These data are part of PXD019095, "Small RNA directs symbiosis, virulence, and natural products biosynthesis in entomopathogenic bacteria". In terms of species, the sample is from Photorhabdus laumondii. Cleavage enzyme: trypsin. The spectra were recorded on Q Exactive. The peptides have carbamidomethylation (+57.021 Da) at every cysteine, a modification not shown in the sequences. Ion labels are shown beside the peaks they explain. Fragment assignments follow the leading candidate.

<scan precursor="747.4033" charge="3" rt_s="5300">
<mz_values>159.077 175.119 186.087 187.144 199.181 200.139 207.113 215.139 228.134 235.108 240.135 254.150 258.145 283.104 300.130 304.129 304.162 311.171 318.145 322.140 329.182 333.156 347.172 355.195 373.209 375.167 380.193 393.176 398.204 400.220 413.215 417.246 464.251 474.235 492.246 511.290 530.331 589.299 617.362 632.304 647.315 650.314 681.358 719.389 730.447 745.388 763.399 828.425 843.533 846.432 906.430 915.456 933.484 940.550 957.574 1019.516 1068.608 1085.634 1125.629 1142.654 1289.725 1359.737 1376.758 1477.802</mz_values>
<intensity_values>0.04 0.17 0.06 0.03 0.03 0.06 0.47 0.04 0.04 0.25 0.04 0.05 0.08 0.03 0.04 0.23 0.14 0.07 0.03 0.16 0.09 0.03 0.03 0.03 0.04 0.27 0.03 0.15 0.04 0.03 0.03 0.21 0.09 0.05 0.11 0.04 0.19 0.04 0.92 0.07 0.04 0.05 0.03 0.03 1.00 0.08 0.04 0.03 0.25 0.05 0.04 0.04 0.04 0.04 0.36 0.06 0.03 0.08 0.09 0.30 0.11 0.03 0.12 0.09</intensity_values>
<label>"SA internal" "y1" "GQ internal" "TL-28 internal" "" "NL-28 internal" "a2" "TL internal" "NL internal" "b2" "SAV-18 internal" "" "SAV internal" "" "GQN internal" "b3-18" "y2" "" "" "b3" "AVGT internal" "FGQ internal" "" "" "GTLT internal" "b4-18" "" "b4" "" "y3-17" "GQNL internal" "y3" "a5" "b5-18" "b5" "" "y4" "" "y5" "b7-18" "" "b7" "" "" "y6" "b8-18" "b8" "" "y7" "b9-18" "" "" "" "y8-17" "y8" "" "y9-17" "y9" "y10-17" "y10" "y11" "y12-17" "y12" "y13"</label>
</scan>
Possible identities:
#1 AYSAVGTLTSFGQNLLSLLER, probability 0.99
Elemental formula: C100H162N26O32
Monoisotopic mass: 2239.1848 Da
Matched intensity: 91%
Backbone bonds with an ion: 18 of 20
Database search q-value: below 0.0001
Source protein: Insecticidal toxin complex protein TccB (GPY51_13265, A0A6L9JTC1)
Organism: Photorhabdus laumondii
Precursor neutral mass: 2239.188 Da